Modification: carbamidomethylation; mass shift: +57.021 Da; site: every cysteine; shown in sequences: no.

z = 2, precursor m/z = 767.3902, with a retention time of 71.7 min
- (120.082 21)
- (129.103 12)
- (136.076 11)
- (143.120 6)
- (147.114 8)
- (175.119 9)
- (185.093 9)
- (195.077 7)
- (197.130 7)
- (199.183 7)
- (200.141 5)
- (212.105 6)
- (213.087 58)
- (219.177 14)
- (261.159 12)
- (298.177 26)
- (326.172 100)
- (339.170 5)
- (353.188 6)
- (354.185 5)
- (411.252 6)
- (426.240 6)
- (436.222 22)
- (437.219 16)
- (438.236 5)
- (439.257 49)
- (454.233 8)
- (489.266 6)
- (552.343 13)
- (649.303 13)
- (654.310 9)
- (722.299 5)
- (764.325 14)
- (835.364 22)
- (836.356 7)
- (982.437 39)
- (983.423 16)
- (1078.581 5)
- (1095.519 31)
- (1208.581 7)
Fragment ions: 147.114: y1 +K; 261.159: y2 +N; 489.266: y4 +DL; 649.303: y5 +C; 764.325: y6 +D; 835.364: y7 +A; 982.437: y8 +F; 1095.519: y9 +I; 213.087: b2 +(fo)-SP; 326.172: b3 +L; 439.257: b4 +I; 552.343: b5 +I; 129.103: y1-18; 195.077: b2-18; 185.093: a2; 298.177: a3; 120.082: immonium F
Suggested sequence: (fo)-SPLIIFADCDLNK
Reliability: 90%
Not ruled out: n/a
Modified residues: formylation on the N-terminus
Elemental formula: C68H108N16O22S
Monoisotopic mass: 1532.7545 Da
Error: +7.4 ppm
Share of listed intensity explained: 69%
Protein match: Cytosolic 10-formyltetrahydrofolate dehydrogenase (ALDH1L1, O75891)
Position in protein: 678-690
Neutral mass: 1532.766 Da

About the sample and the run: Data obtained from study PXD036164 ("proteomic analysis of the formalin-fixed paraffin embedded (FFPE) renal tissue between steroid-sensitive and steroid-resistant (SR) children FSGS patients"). This sample is of Homo sapiens origin. FFPE sections deparaffinized (xylene, ethanol series), lysed/reduced/alkylated at 99°C, trypsin digested, C18 desalted; EASY-nLC 1200 C18 75 min gradient on Q Exactive HF-X, DDA, HCD. The sample: material: kidney biopsy, formalin-fixed paraffin-embedded; clinical group: focal segmental glomerulosclerosis (children). The peptides come from proteins digested with trypsin. The fragmentation method was HCD.